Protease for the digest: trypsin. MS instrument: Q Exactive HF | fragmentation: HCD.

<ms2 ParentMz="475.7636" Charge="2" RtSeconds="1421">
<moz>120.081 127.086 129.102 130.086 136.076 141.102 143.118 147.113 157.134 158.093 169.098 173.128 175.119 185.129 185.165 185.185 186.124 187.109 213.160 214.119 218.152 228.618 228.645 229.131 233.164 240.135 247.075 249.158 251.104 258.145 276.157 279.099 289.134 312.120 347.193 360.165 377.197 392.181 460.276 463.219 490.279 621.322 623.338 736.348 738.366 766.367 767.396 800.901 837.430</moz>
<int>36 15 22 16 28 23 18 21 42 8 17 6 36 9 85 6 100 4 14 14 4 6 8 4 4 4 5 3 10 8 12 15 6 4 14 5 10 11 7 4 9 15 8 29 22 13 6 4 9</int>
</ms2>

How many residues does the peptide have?
Number of residues: 8.

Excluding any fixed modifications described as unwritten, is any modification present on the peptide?
The answer is no.

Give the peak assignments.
{"147.11": "y1", "276.16": "y2", "347.19": "y3", "460.28": "y4", "623.34": "y5", "738.37": "y6", "837.43": "y7", "213.16": "b2", "129.10": "y1-H2O", "130.09": "y1-NH3", "258.15": "y2-H2O", "185.17": "a2", "392.18": "int(DYL)", "463.22": "int(DYLA)", "136.08": "imm Y"}

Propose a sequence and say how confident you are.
{"IVDYLAEK": "99%"}
Further peaks fit a co-eluting peptide: NVDMIMAR (2+, m/z 475.23): y1 175.12, b2 214.12, y3 377.20, y4 490.28, y5 621.32, y6 736.35